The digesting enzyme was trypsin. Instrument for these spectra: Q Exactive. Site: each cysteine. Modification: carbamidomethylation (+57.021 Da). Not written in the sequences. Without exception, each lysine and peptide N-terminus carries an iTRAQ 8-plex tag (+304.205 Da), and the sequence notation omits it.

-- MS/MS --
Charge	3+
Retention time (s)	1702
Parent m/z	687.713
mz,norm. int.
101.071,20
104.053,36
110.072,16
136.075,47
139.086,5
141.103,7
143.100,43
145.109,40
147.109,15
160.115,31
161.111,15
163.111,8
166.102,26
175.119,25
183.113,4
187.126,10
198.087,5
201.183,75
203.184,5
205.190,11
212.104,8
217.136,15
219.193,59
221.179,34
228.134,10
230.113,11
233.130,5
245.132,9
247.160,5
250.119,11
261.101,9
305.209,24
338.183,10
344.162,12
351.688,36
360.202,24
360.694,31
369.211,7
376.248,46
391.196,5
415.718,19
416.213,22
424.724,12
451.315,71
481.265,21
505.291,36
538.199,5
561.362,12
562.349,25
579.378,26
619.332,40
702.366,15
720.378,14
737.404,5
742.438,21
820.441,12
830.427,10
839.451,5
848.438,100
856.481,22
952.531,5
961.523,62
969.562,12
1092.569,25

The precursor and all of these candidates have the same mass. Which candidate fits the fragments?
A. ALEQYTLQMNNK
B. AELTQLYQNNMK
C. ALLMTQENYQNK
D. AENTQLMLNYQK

D
Matches among the b and y ions: 2 for A, 3 for B, 3 for C and 12 for D.

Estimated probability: 99%
Annotated peaks:
848.438: b(5)
451.315: y(1)
961.523: b(6)
136.075: Y immonium
376.248: b(1)
619.332: b(3)
104.053: M immonium
505.291: b(2)
579.378: y(2)
1092.569: b(7)
562.349: y(2)-NH3
305.209: tag ion
856.481: y(4)
742.438: y(3)
101.071: Q immonium
702.366: b(4)-H2O
217.136: int. LM-CO
720.378: b(4)
561.362: y(2)-H2O
820.441: a(5)
969.562: y(5)
230.113: int. TQ
830.427: b(5)-H2O
228.134: int. LN
245.132: int. LM
212.104: int. TQ-H2O
839.451: y(4)-NH3
952.531: y(5)-NH3
391.196: int. LNY